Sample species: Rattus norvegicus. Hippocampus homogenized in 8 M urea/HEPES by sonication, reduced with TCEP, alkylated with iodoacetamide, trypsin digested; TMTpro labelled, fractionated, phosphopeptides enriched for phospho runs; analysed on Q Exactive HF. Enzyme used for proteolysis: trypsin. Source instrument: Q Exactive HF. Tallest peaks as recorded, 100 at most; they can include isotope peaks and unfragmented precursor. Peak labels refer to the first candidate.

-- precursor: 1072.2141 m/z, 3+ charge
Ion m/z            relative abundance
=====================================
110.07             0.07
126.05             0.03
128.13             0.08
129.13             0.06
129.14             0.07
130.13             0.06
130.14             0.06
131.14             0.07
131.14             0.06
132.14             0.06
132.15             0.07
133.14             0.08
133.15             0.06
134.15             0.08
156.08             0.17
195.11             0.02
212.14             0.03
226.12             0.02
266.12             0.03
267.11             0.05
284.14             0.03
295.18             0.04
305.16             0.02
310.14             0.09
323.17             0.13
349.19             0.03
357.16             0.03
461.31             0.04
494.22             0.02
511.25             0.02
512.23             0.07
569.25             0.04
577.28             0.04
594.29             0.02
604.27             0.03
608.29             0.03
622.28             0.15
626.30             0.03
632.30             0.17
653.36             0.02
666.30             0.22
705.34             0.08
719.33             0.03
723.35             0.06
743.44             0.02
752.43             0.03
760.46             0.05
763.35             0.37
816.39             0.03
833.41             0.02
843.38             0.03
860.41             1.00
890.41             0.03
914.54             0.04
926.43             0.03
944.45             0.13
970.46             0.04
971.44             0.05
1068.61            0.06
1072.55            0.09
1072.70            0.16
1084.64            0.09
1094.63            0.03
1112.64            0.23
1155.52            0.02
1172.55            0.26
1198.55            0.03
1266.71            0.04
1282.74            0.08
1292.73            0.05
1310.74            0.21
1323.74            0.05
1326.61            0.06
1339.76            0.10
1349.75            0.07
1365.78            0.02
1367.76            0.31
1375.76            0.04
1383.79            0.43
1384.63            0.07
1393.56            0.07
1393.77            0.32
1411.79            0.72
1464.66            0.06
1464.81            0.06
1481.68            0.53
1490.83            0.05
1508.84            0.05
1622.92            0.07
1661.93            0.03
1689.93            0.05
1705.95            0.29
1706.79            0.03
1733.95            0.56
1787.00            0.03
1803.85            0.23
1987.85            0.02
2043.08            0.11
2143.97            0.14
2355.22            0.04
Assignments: 156.08: y1 +H, 284.14: y2 +Q, 512.23: y4 +PM, 569.25: y5 +G, 666.30: y6 +P, 763.35: y7 +P, 860.41: y8 +P, 1172.55: y11 +PSQ, 1384.63: y13 +PD, 1481.68: y14 +P, 1706.79: y16 +PQ, 1803.85: y17 +P, 461.31: b1 +(+304.21)-R, 760.46: b4 +PTT, 914.54: b6 +PG, 1112.64: b8 +PT, 1310.74: b10 +PT, 1411.79: b11 +T, 1508.84: b12 +P, 1733.95: b14 +PQ, 2043.08: b17 +PPD, 2355.22: b20 +PSQ, 266.12: y2-H2O, 267.11: y2-NH3, 843.38: y8-NH3, 971.44: y9-NH3, 1155.52: y11-NH3, 1464.66: y14-NH3, 944.45: y18-NH3^2, 743.44: b4-NH3, 1094.63: b8-H2O, 1292.73: b10-H2O, 1393.77: b11-H2O, 1490.83: b12-H2O, 1084.64: a8, 1282.74: a10, 1383.79: a11, 1705.95: a14, 195.11: int. PP, 226.12: int. PQ, 310.14: int. PPD, 323.17: int. PPQ, 349.19: int. PPPG, 357.16: int. PMQ, 494.22: int. PPDPS, 577.28: int. PPPGPM, 608.29: int. PPGPMQ, 622.28: int. PPDPSQ, 632.30: int. PPQPPD, 110.07: immonium H, 128.13: reporter ion, 129.13: reporter ion, 129.14: reporter ion, 130.13: reporter ion, 130.14: reporter ion, 131.14: reporter ion, 131.14: reporter ion, 132.14: reporter ion, 132.15: reporter ion, 133.14: reporter ion, 133.15: reporter ion, 134.15: reporter ion
Call: (+304.21)-RPTTPGPTPTTPPQPPDPSQPPPGPMQH
Confidence: confident, 99%
PTMs: a TMTpro tag on the N-terminus | Precursor mass error: +0.1 ppm | Intensity explained: 80% | Bonds covered: 17 of 27 | Protein: E3 ubiquitin-protein ligase PPP1R11 (Ppp1r11, Q6MFY6) | Precursor neutral mass: 3213.620 Da | Order taken from the database: P2-T4, P5-G6, P7-T8, P9-T10, P13-Q14, P16-D17, P18-Q20, P25-M26